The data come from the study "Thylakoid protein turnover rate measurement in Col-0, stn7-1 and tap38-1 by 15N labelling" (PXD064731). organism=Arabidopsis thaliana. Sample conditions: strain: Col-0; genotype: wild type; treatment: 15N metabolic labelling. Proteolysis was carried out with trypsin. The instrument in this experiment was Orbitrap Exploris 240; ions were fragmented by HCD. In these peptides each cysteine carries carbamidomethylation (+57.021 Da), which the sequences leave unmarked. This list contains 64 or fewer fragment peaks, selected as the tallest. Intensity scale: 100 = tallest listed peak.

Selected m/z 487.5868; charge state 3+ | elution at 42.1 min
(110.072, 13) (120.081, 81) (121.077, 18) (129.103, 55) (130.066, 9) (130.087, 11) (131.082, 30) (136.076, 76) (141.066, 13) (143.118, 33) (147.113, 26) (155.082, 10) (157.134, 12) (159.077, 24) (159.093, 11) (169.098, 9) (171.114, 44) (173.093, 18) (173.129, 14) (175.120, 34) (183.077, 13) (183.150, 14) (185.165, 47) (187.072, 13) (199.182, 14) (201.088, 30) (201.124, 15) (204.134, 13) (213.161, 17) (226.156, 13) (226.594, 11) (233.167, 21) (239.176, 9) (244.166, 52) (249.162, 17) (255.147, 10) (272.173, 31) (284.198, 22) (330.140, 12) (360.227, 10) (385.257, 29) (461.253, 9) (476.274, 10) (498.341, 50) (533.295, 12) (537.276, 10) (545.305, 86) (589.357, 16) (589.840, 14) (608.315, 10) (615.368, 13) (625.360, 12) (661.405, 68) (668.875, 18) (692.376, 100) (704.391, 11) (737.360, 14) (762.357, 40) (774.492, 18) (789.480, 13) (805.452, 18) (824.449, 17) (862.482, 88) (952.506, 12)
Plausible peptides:
1. EEAAPLIEAAYQR | probable
Mods: none; Chemical formula: C64H101N17O22; Bonds covered: 4 of 12; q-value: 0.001
Fragment annotation: imm Y (136.08) | y1 (175.12) | y6 (737.36) | y4 (537.28) | y5 (608.32)